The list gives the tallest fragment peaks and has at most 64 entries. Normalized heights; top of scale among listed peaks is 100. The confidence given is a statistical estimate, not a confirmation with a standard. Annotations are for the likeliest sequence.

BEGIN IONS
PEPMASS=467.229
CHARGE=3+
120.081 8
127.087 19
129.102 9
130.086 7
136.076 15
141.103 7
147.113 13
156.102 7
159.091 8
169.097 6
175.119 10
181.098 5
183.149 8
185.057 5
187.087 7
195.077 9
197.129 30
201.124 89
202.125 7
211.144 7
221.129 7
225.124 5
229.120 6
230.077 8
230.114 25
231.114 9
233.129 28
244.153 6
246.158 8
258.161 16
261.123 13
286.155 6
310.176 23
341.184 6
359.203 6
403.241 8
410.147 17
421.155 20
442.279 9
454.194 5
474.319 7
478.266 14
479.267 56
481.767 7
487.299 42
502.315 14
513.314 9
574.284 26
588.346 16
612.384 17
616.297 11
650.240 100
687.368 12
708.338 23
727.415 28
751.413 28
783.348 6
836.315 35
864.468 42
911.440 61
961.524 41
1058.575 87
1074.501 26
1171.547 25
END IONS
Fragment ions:
129.102  y1-H2O
130.086  y1-NH3
136.076  Y immonium
147.113  y1
201.124  a2
202.125  a2 isotope
229.120  b2
244.153  y4^2
421.155  int PYC(+57.02)
487.299  y4
588.346  y5
751.413  y6
911.440  y7
1074.501  y8
1171.547  y9
Best match: DIPYC(+57.02)YTPSRK
Chance of being right: 99%
Modified residues: carbamidomethylation on C5 | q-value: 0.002 | Stretches of unproven order: D1-I2, P8-R10

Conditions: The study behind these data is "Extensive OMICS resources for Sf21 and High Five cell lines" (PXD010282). Organisms in this study: Spodoptera frugiperda and Trichoplusia ni. Experimental condition: strain: High Five; material: cells; extract: tryptic peptides, high pH reversed-phase prefractionated; method: MaxQuant Andromeda peak list, HCD FTMS. The digestion used trypsin. The peak lists were processed by MaxQuant, which moves fragments of known charge to their 1+ m/z.